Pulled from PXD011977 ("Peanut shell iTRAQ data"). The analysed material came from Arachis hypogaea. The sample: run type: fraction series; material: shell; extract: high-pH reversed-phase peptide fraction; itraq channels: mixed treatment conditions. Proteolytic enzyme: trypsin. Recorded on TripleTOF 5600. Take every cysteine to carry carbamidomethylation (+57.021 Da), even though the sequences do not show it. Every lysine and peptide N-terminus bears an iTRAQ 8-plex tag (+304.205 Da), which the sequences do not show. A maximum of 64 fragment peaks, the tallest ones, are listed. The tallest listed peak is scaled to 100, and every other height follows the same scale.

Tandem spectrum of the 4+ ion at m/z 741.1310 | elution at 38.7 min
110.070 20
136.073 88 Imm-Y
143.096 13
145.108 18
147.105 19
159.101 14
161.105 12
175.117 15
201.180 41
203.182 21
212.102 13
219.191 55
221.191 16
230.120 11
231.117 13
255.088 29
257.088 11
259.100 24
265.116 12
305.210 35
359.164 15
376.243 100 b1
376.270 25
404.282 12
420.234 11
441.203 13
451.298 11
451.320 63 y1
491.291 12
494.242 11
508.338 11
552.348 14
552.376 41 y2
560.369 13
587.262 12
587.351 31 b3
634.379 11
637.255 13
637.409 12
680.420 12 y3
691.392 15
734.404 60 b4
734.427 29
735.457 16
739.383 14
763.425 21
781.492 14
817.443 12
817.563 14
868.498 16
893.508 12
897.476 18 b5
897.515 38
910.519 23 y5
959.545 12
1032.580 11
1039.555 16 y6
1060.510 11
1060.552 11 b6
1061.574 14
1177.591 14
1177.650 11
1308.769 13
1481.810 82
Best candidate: APNFYYTQEDILYEETQTK (confidence 0.99)
Theoretical neutral mass: 2960.4905 Da; Error: +1.5 ppm; Matched intensity: 32%; Bond coverage: 10 of 18; Measured neutral mass: 2960.495 Da; Order not shown by the fragments: P2-N3, T7-Y13, E15-T16